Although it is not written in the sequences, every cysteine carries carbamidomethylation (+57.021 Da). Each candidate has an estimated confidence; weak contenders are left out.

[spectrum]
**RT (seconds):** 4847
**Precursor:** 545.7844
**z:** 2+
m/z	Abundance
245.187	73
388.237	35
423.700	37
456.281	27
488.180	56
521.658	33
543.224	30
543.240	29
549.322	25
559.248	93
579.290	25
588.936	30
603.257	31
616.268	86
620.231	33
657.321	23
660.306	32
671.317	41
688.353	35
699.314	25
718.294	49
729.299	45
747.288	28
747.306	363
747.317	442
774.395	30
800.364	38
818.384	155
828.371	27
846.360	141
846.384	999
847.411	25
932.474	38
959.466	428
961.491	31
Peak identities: 245.187 -> y2 +LL, 559.248 -> b4, 616.268 -> b5 +G, 747.317 -> b6 +M, 846.384 -> b7 +V, 423.700 -> b7(2+), 959.466 -> b8 +L, 729.299 -> b6-18, 828.371 -> b7-18, 818.384 -> a7, 488.180 -> DWEG internal
Top hit: KDWEGMVLL
Reliability: very strong
Alternative assignments: n/a
Chemical formula: C50H79N11O14S
Monoisotopic mass: 1089.5529 Da
Mass error: +1.3 ppm
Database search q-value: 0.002
Observed mass: 1089.554 Da
Specificity: one end was not made by the enzyme

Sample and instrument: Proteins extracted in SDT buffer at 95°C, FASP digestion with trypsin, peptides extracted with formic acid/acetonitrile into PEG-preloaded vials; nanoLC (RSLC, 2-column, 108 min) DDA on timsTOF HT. The protein sample was treated with trypsin for digestion. Data were collected on timsTOF HT.